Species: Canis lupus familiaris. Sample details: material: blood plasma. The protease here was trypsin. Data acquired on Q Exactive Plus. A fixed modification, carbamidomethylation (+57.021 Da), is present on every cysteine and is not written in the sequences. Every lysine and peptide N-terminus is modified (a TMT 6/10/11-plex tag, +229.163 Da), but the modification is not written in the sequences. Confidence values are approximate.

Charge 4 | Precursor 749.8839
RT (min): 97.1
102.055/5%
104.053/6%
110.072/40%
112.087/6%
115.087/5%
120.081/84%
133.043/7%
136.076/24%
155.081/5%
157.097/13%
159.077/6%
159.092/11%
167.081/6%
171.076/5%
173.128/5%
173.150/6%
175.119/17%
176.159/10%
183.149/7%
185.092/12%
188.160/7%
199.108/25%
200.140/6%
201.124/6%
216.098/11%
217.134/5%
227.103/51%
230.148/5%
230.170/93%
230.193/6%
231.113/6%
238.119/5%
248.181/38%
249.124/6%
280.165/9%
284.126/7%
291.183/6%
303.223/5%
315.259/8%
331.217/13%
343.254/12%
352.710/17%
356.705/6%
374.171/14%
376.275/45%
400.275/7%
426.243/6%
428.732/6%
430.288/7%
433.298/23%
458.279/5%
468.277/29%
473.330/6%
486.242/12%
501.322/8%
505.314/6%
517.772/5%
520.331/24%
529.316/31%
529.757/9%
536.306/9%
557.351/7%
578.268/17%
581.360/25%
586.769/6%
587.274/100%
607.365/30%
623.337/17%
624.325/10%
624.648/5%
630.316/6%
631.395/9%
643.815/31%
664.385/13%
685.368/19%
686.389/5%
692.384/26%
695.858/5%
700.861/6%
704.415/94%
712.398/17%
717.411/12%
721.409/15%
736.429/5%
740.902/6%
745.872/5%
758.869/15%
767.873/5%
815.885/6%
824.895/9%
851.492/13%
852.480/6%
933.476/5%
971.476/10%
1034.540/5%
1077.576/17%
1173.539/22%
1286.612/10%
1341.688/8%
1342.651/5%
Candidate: THIMGSDSDIFTNIGTPEFPSSGK
Conf.: 0.99
Competing matches: none in contention
Elemental formula: C126[13C]8H208N30[15N]2O43S
Matched intensity: 66%
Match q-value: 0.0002
Precursor neutral mass: 2995.506 Da
Peaks accounted for:
m/z 587.274: b9²⁺
m/z 704.415: y5
m/z 230.170: intact tag
m/z 120.081: F immonium
m/z 227.103: int. PE
m/z 376.275: y1
m/z 110.072: H immonium
m/z 643.815: b10²⁺
m/z 607.365: y4
m/z 468.277: b2
m/z 199.108: int. TP
m/z 581.360: b3
m/z 520.331: y3
m/z 433.298: y2
m/z 1173.539: b9
m/z 712.398: b4
m/z 1077.576: y8
m/z 578.268: b9-H2O²⁺
m/z 352.710: y5²⁺
m/z 758.869: b12-H2O²⁺
m/z 374.171: int. PEF
m/z 157.097: int. PS-CO
m/z 331.217: b1
m/z 851.492: y6
m/z 486.242: b7²⁺
m/z 185.092: int. PS
m/z 216.098: int. TN
m/z 1286.612: b10
m/z 971.476: b7
m/z 824.895: b13²⁺
m/z 529.757: b8²⁺
m/z 291.183: b3²⁺
m/z 104.053: M immonium
m/z 428.732: b6²⁺
m/z 815.885: b13-H2O²⁺
m/z 231.113: int. FT-H2O
m/z 249.124: int. FT
m/z 426.243: y6²⁺
m/z 167.081: int. PS-H2O
m/z 356.705: b4²⁺
m/z 159.077: int. GT
m/z 303.223: a1
m/z 767.873: b12²⁺
m/z 102.055: E immonium